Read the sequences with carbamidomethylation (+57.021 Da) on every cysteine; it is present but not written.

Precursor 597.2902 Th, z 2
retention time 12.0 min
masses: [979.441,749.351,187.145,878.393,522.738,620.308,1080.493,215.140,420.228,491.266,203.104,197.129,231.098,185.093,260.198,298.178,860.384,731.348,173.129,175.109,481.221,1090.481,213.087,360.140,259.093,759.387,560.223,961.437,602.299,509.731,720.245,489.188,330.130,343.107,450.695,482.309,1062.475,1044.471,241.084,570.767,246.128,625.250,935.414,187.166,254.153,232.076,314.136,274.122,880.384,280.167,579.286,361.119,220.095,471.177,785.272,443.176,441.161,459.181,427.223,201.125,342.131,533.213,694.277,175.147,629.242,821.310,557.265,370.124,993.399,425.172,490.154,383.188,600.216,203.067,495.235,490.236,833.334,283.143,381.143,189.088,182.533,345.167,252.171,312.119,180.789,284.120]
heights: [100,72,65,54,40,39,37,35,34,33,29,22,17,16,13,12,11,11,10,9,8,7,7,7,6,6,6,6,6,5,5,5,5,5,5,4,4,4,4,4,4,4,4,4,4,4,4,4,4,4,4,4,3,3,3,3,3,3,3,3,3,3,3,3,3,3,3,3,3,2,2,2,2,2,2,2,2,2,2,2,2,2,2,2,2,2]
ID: LTTEEEACLK
Posterior probability: 0.99
Elemental formula: C49H84N12O20S; Precursor mass error: +1.1 ppm; Matched intensity: 75%; Cleavages seen: 8 of 9; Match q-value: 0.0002; From protein: L-lactate dehydrogenase (LOC101686916, A0A8U0NHL0); Measured neutral mass: 1192.566 Da; Order taken from the database: L9-K10
Labelled peaks: int TT-CO at 175.109, int TT-H2O at 185.093, a2 at 187.145, b2-H2O at 197.129, int TT at 203.104, int TE-H2O at 213.087, b2 at 215.140, int TE at 231.098, int AC at 232.076, int EE-H2O at 241.084, int CL-CO at 246.128, int EE at 259.093, y2 at 260.198, int CL at 274.122, b3-H2O at 298.178, int EEA-H2O at 312.119, int EEA at 330.130, int TEE-H2O at 342.131, int EAC-H2O at 343.107, int TEE at 360.140, int EAC at 361.119, y3 at 420.228, b4-H2O at 427.223, y8-H2O(2+) at 481.221, y4 at 491.266, y5-H2O at 602.299, y5 at 620.308, y6 at 749.351, y7-H2O at 860.384, y7 at 878.393, y8-H2O at 961.437, y8 at 979.441, y9-H2O at 1062.475, y9 at 1080.493

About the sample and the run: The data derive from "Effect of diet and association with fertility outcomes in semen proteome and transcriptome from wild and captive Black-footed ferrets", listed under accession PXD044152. The sample derives from Mustela nigripes. Sample conditions: material: semen (pooled by diet group); method: C18 nanoLC 60 min, Orbitrap Exploris 480, data-dependent acquisition. Digestion enzyme: trypsin.